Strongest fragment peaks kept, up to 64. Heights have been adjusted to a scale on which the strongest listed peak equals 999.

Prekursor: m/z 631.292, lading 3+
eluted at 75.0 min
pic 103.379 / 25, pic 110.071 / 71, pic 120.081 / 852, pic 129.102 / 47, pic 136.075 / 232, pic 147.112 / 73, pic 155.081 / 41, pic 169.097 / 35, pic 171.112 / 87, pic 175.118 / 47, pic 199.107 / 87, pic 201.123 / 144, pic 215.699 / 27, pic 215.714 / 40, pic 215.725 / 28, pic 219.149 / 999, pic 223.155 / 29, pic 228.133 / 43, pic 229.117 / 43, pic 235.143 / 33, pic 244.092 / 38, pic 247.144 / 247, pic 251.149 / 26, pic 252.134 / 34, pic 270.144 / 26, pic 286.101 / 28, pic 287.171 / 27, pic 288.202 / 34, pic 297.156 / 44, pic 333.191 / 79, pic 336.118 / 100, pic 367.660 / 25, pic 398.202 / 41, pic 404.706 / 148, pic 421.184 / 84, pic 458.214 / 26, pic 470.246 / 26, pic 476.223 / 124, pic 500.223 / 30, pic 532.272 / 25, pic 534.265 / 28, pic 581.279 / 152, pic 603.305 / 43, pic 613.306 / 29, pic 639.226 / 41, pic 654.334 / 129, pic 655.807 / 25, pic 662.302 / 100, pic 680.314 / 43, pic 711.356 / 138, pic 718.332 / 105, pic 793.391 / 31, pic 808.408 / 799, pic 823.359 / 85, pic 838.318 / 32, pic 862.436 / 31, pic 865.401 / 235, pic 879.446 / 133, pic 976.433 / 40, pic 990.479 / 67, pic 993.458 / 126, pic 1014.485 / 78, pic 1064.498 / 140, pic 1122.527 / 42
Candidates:
  FVYGDSTDQAPGPSHWK - 99%
Formula: C86H118N22O27
Monoisotopic mass: 1890.8537 Da
Cleavages seen: 10 of 16
Organism: Stylophora pistillata
Fragment annotation: 110.071 (immonium H) | 120.081 (immonium F) | 129.102 (y1-H2O) | 136.075 (immonium Y) | 147.112 (y1) | 155.081 (internal PG) | 169.097 (internal AP) | 219.149 (a2) | 244.092 (internal DQ) | 247.144 (b2) | 252.134 (internal PGP) | 297.156 (internal QAP) | 333.191 (y2) | 336.118 (internal YGD) | 404.706 (y7²⁺) | 470.246 (y3) | 476.223 (internal PGPSH) | 654.334 (y5) | 655.807 (y12²⁺) | 662.302 (internal PGPSHW) | 711.356 (y6) | 808.408 (y7) | 823.359 (y15²⁺) | 879.446 (y8) | 990.479 (y9-NH3) | 1122.527 (y10)

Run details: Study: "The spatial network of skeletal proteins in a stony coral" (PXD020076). The origin of the sample is Stylophora pistillata. The study maps spatial protein–protein interactions among the organic matrix proteins embedded in the skeleton of the stony coral Stylophora pistillata. Cleaned, powdered skeleton was chemically cross-linked with BS3, then decalcified in EDTA, giving EDTA-soluble and EDTA-insoluble protein fractions. Cross-linked peptides were identified by tandem mass spectrometry to build interaction networks. Recorded for this sample: material: skeleton (cleaned skeletal powder); treatment: BS3 cross-linking; extract: EDTA-soluble skeletal organic matrix. For digestion, trypsin was used. Instrument for these spectra: Q Exactive HF.